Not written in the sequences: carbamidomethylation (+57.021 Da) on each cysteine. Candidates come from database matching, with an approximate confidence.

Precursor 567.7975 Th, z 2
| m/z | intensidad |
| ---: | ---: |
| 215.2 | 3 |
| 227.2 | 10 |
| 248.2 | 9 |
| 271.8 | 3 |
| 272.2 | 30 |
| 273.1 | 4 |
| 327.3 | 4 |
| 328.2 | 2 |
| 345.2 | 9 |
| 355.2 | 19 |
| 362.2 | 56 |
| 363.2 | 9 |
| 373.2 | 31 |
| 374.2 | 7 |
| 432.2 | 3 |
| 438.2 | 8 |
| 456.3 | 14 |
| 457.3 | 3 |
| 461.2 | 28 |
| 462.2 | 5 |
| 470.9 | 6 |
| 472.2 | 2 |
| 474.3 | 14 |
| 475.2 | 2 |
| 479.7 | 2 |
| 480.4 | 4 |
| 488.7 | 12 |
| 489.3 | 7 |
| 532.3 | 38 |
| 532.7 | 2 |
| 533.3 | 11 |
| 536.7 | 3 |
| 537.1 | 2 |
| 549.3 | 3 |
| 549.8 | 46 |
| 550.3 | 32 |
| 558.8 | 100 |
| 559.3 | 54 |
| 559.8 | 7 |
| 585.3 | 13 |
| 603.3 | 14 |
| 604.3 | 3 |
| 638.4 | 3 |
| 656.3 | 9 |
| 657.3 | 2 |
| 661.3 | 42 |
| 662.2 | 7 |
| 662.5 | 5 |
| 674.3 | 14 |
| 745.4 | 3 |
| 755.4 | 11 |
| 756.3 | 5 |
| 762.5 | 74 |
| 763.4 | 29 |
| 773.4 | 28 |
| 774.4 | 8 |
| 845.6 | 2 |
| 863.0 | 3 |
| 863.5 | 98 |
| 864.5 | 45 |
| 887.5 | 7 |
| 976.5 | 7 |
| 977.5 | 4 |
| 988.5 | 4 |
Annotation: 248.2: y2 +TK; 362.2: y3 +N; 461.2: y4 +V; 532.3: y5 +A; 661.3: y6 +E; 762.5: y7 +T; 863.5: y8 +T; 432.2: y8++; 976.5: y9 +L; 488.7: y9++; 272.2: b3 +TGL; 373.2: b4 +T; 474.3: b5 +T; 603.3: b6 +E; 674.3: b7 +A; 773.4: b8 +V; 887.5: b9 +N; 988.5: b10 +T; 355.2: b4-H2O; 456.3: b5-H2O; 585.3: b6-H2O; 656.3: b7-H2O; 755.4: b8-H2O; 345.2: a4 or y3-NH3; 558.8: p-H2O++; 363.2: y3 isotope; 374.2: b4 isotope; 457.3: b5-H2O isotope; 462.2: y4 isotope; 475.2: b5 isotope; 604.3: b6 isotope; 657.3: b7-H2O isotope; 662.2: y6 isotope; 756.3: b8-H2O isotope; 763.4: y7 isotope; 774.4: b8 isotope; 864.5: y8 isotope; 977.5: y9 isotope
Hits: {"TGLTTEAVNTK": 0.90}
Theoretical neutral mass: 1133.5928 Da
Explained intensity: 78%
Bond coverage: 9 of 10
Source protein: Uncharacterized protein (AB1Y20_017967, A0AB34JM48)
Location: 123-133
Species: Prymnesium parvum
Stretches of unproven order: T1-G2

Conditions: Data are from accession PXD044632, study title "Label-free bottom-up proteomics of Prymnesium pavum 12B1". Source species: Prymnesium parvum. The sample: strain: 12B1; material: lyophilized cell pellet; extract: tryptic peptides (urea/SDS lysate). The proteins underwent trypsin digestion. For these measurements the instrument was Orbitrap Fusion and fragmentation was done by CID. Low-resolution MS/MS; allow 0.5 m/z on fragment masses.